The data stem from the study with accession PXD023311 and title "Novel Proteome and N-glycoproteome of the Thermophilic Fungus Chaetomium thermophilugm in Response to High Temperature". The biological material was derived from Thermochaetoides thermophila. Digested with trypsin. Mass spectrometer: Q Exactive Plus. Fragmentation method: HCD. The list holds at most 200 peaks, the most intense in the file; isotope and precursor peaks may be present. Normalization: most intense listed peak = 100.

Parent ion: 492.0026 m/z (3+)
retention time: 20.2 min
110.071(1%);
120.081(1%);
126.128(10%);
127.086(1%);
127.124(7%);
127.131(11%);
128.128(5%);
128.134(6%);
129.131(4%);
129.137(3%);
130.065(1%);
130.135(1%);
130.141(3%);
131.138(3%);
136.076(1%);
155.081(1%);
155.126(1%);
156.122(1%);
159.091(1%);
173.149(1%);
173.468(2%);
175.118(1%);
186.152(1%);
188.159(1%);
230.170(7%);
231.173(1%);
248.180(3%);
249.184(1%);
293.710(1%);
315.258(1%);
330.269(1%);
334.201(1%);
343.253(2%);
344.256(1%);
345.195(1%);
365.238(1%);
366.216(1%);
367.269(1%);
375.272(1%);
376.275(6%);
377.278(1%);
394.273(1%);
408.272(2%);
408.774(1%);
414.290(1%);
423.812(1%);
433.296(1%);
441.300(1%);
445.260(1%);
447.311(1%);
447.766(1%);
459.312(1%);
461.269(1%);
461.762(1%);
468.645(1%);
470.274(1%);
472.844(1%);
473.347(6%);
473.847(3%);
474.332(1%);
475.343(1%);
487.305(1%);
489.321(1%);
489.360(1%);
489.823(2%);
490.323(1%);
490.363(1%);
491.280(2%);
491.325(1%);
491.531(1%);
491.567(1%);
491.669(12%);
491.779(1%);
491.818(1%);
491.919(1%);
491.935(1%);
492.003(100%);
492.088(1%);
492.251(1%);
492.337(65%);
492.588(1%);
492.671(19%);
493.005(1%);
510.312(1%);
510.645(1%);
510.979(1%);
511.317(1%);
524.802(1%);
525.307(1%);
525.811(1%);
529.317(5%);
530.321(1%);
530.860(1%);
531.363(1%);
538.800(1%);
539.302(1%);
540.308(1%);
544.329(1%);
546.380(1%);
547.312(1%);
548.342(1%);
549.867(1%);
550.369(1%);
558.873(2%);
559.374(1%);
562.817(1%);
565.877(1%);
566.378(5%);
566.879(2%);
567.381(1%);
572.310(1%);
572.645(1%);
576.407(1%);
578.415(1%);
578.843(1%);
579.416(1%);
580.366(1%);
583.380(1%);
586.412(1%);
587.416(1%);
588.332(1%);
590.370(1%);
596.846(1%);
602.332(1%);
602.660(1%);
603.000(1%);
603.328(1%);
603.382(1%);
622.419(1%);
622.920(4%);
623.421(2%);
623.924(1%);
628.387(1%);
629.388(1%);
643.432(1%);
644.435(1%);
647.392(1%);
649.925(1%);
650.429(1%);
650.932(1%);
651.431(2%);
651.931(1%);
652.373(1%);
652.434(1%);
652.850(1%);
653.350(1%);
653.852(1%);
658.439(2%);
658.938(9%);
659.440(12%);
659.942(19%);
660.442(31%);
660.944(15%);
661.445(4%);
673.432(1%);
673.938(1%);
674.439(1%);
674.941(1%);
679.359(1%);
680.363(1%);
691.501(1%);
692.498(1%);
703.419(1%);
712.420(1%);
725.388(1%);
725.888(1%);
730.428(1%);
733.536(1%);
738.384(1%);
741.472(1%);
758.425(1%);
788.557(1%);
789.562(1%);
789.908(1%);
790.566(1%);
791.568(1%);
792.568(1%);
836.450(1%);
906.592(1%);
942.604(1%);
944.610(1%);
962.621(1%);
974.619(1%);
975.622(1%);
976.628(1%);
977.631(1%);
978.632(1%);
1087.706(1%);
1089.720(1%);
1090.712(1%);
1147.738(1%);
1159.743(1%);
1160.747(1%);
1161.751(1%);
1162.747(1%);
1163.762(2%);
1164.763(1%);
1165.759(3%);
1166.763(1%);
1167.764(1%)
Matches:
1) (tmt)-LADVIK(tmt)K(tmt) (very high, 99%)
Mods: a TMT 6/10/11-plex tag on the N-terminus, a TMT 6/10/11-plex tag on K6 and a TMT 6/10/11-plex tag on K7
Chemical formula: C60[13C]12H127N12[15N]3O16
Monoisotopic mass: 1472.9899 Da
Error: -2.7 ppm
Explained intensity: 59%
Bond coverage: 6 of 6
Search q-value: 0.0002
Organism: Chaetomium thermophilum
Residues whose order the peaks leave open: none
Identified fragments: [(126.128, "reporter ion"), (127.124, "reporter ion"), (127.131, "reporter ion"), (128.128, "reporter ion"), (128.134, "reporter ion"), (129.131, "reporter ion"), (129.137, "reporter ion"), (130.135, "reporter ion"), (130.141, "reporter ion"), (131.138, "reporter ion"), (230.170, "tag ion"), (231.173, "tag ion iso1"), (315.258, "a1"), (343.253, "b1"), (344.256, "b1 iso1"), (367.269, "y2^2"), (376.275, "y1"), (377.278, "y1 iso1"), (414.290, "b2"), (423.812, "y3^2"), (473.347, "y4^2"), (473.847, "y4^2 iso1"), (492.003, "parent^3"), (492.337, "parent^3 iso1"), (492.671, "parent^3 iso2"), (493.005, "parent^3 iso3"), (529.317, "b3"), (530.321, "b3 iso1"), (530.860, "y5^2"), (531.363, "y5^2 iso1"), (549.867, "b6^2"), (550.369, "b6^2 iso1"), (566.378, "y6^2"), (566.879, "y6^2 iso1"), (567.381, "y6^2 iso2"), (628.387, "b4"), (629.388, "b4 iso1"), (733.536, "y2"), (741.472, "b5")]